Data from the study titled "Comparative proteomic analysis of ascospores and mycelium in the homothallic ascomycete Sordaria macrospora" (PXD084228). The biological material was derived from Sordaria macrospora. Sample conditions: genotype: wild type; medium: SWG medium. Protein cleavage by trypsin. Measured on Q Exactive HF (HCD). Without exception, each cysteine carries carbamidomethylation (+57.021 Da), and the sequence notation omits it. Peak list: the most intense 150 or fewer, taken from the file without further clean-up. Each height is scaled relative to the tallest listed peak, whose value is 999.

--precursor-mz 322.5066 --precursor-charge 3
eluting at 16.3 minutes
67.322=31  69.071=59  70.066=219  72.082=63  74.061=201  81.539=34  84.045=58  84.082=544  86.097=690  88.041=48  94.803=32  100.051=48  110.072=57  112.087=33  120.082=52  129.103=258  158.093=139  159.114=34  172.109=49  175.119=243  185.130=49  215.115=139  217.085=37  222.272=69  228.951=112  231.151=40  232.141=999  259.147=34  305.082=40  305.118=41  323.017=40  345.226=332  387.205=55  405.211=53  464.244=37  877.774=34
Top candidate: KFEDTIGR (good, 95%)
Chemical formula: C42H68N12O14
Monoisotopic mass: 964.4978 Da
Bond coverage: 4 of 7
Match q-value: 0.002
Protein match: Uncharacterized protein (SMACR_08935, A0A8S8ZPW9)
Protein positions: 229-236
Measured neutral mass: 964.498 Da
Assignments: immonium T at 74.061, immonium E-H2O at 84.045, immonium K-NH3 at 84.082, immonium L/I at 86.097, immonium D at 88.041, immonium R-NH3 at 112.087, immonium F at 120.082, y_1-NH3 at 158.093, y_1 at 175.119, y_2-NH3 at 215.115, y_2 at 232.141, b_2-NH3 at 259.147, y_3 at 345.226, b_3-H2O at 387.205, b_3 at 405.211